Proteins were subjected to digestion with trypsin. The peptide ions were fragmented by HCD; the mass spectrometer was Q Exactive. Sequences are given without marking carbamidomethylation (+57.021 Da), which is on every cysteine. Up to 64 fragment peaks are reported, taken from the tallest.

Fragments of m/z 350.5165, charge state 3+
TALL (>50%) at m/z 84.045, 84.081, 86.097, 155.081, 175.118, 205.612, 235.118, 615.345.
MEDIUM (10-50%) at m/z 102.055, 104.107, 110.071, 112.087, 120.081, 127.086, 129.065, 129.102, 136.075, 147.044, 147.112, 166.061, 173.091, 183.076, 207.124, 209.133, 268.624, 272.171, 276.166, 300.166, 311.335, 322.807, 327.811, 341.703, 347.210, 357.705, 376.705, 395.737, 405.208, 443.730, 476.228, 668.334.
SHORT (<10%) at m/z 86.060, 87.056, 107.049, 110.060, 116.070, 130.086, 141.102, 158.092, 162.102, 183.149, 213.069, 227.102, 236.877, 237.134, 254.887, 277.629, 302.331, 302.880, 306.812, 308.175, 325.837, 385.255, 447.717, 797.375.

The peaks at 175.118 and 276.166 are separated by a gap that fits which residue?
The observed gap, 101.048, agrees with the residue mass of threonine (T), 101.048.

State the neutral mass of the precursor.
Evaluating 3 × (m/z − 1.00728) gives 1048.528 Da.

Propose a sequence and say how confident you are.
* EAPHPIETR (prob. 0.98)

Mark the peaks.
- 84.045: E-H2O immonium
- 86.097: L/I immonium
- 102.055: a1+
- 110.071: H immonium
- 112.087: R-NH3 immonium
- 158.092: y1-NH3+
- 173.091: a2+
- 175.118: y1+
- 183.076: b2-H2O+
- 276.166: y2+
- 308.175: y5++
- 376.705: y6++
- 405.208: y3+
- 615.345: y5+

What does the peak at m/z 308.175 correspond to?
Ion y5++ is the peak at m/z 308.175: the last 5 residues (PIETR), charge 2+.

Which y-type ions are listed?
y1, y2, y3, y5 and y6.